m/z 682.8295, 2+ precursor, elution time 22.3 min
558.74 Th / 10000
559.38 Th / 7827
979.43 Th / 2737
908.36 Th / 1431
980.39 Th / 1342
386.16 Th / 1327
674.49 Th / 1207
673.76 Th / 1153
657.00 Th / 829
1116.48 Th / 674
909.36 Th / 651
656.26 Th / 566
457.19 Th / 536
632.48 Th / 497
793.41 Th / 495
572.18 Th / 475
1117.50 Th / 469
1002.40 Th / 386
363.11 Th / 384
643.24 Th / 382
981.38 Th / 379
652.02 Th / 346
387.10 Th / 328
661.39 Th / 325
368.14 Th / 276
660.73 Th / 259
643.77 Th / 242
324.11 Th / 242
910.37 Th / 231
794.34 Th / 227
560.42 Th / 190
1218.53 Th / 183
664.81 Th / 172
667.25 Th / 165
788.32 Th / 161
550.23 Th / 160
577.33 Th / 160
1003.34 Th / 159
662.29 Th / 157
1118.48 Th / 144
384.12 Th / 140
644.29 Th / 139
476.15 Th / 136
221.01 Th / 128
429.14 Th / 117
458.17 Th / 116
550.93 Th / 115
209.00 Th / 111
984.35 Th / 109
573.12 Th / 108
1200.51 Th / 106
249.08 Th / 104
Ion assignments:
558.74: y10++
979.43: y9+
908.36: y8+
980.39: y9+ isotope
386.16: b3+
674.49: p-NH3++
673.76: p-H2O++
1116.48: y10+
909.36: y8+ isotope
457.19: b4+
632.48: y11++
793.41: y7+
572.18: b5+
1117.50: y10+ isotope
1002.40: b9+
363.11: y3+
387.10: b3+ isotope
368.14: b3-H2O+
794.34: y7+ isotope
1218.53: b11+
667.25: b6-H2O+
788.32: b7+
1003.34: b9+ isotope
573.12: b5+ isotope
1200.51: b11-H2O+
Call: TFHADICTLSEK
Probability: 99%
Calculated monoisotopic mass: 1363.6442 Da | Matched intensity: 65% | Cleavages seen: 8 of 11 | Protein match: Albumin (ALB, P02768) | Protein positions: 532-543 | Neutral mass: 1363.644 Da | Order taken from the database: I6-C7, T8-L9, S10-E11

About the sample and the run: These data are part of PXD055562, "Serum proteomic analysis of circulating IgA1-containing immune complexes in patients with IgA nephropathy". The sample under study is from Homo sapiens. Recorded for this sample: material: blood serum; extract: monomeric IgA1 fraction. The digestion used trypsin. Instrument | LTQ Orbitrap Velos. Fragment tolerance: 0.5 m/z.